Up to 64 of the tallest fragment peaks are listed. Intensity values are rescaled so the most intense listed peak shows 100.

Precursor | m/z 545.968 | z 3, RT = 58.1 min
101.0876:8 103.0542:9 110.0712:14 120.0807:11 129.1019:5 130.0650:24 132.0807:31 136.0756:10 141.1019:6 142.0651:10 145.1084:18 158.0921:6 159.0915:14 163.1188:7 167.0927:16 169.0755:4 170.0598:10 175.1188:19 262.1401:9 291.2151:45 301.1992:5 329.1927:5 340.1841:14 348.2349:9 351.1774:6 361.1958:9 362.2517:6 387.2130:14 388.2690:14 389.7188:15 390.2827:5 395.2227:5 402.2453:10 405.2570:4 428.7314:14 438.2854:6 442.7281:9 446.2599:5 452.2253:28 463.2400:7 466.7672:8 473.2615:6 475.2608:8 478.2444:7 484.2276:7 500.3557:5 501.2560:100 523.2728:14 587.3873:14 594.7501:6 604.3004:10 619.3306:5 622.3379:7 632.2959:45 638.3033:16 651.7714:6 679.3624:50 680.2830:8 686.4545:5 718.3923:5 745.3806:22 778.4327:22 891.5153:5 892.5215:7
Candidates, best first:
* [+144.1021]-AGNNMLLVGVH[+57.0215]GPR, 75%
Neutral mass: 1634.882 Da
Fragment ions: 110.07 Imm-H; 145.11 intact tag; 158.09 y1-NH3; 175.12 y1; 262.14 y4++; 329.19 y3; 340.18 y6++; 351.18 int. GVH[+57.0215]; 387.21 b3; 389.72 y7++; 446.26 y8++; 473.26 a4; 484.23 b4-NH3; 501.26 b4; 523.27 y4; 604.30 a5; 622.34 y5; 632.30 b5; 679.36 y6; 745.38 b6; 778.43 y7; 891.52 y8

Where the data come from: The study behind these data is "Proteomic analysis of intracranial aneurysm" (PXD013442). Sampled organism(s): Homo sapiens. The digest was prepared with trypsin. MS/MS on LTQ Orbitrap, fragmentation by HCD.